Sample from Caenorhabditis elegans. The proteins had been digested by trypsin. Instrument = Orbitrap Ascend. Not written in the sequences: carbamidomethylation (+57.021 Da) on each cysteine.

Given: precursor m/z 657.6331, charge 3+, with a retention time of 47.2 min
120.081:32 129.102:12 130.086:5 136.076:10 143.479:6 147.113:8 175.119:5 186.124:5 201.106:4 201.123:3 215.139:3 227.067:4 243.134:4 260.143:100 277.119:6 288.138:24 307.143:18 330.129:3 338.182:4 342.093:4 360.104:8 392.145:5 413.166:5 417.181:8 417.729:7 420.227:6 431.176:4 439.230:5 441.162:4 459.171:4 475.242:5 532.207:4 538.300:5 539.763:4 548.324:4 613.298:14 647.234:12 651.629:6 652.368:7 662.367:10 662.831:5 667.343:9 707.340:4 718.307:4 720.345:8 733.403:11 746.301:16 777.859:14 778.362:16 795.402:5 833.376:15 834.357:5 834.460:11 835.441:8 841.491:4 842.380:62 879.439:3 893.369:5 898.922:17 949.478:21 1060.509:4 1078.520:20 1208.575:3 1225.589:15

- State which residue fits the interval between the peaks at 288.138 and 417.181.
  The gap amounts to 129.043; the matching residue is glutamate (E) at residue mass 129.043.

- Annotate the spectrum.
  260.14 [a2], 842.38 [y14^2+], 120.08 [imm. F], 288.14 [b2], 949.48 [y8], 1078.52 [y9], 307.14 [y2], 898.92 [y15^2+], 746.30 [b6], 778.36 [y13^2+ M+1], 1225.59 [y10], 833.38 [y14-H2O^2+], 613.30 [y10^2+], 777.86 [y13^2+], 129.10 [y1-H2O], 647.23 [b5], 733.40 [y6], 662.37 [y5], 360.10 [int EDD], 147.11 [y1], 417.18 [b3], 720.35 [y12^2+], 417.73 [y7^2+], 420.23 [y3], 277.12 [int FE], 651.63 [p-H2O^3+], 475.24 [y8^2+], 662.83 [y11^2+], 893.37 [b7], 130.09 [y1-NH3], 392.15 [int FED], 342.09 [int EDD-H2O], 539.76 [y9^2+], 548.32 [y4], 532.21 [b4], 1060.51 [y9-H2O], 243.13 [int LE], 718.31 [a6], 459.17 [int EDDV], 330.13 [int DDV], 215.14 [int LE-CO]

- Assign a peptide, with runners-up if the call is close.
  1) [Carbamyl]-MLEDDVFEDTANKICK (prob. 0.85)
2) something unlisted (prob. 0.15)

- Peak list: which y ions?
  y1, y2, y3, y4, y5, y6, y7, y8, y9, y10, y11, y12, y13, y14 and y15.